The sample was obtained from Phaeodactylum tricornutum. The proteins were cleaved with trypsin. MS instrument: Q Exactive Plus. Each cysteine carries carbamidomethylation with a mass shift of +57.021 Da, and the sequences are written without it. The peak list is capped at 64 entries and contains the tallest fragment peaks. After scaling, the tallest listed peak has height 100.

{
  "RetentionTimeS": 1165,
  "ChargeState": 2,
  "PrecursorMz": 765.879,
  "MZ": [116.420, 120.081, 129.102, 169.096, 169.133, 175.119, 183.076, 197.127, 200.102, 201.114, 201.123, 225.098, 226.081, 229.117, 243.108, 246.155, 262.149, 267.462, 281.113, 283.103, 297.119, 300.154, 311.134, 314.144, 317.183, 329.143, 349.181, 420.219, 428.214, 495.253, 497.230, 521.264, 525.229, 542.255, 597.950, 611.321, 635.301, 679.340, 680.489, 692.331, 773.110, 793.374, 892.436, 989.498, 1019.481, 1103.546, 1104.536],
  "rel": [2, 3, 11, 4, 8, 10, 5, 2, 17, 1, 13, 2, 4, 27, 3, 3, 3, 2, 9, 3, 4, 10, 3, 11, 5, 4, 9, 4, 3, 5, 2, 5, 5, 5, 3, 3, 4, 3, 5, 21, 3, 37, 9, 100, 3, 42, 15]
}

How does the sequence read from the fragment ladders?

Precursor neutral mass is 1529.743 Da (m/z 765.879, charge state 2+).

y ions, from the C-terminus, starting at water plus a proton (19.018):
y1 175.119: +156.101 = R
y2 262.149: +87.030 = S
y3 349.181: +87.032 = S
y4 420.219: +71.038 = A
y5 521.264: +101.045 = T
y6 635.301: +114.037 = N
y7 692.331: +57.030 = G
y8 793.374: +101.043 = T
y9 892.436: +99.062 = V
y10 989.498: +97.062 = P
y11 1103.546: +114.048 = N
Gap between the last y ion and the whole peptide (MH+): 427.20 = a gap of unknown composition

b series, N-terminal residue first, counted from a proton (1.007):
b2 229.117: +228.110 = a gap, perhaps D + L/I, or E + V, or M + P
b3 300.154: +71.037 = A
b4 428.214: +128.060 = Q
b5 542.255: +114.041 = N

Partial sequence: [gap 228.110]AQNPVTGNTASSR.

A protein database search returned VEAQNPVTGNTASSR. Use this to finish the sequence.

VE weighs 228.111, for the gap of 228.110.
Whole peptide: calculated 1529.743 Da, measured 1529.743.

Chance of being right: 99%
Assigned peaks: 989.498 [y10]; 1103.546 [y11]; 793.374 [y8]; 229.117 [b2]; 692.331 [y7]; 200.102 [internal-AQ]; 201.123 [a2]; 314.144 [internal-AQN]; 175.119 [y1]; 300.154 [b3]; 892.436 [y9]; 349.181 [y3]; 169.133 [internal-PV-CO]; 521.264 [y5]; 495.253 [y10^2+]; 542.255 [b5]; 525.229 [b5-NH3]; 329.143 [internal-EAQ]; 635.301 [y6]; 420.219 [y4]; 311.134 [internal-EAQ-H2O]; 428.214 [b4]; 243.108 [internal-QN]; 262.149 [y2]; 197.127 [internal-PV]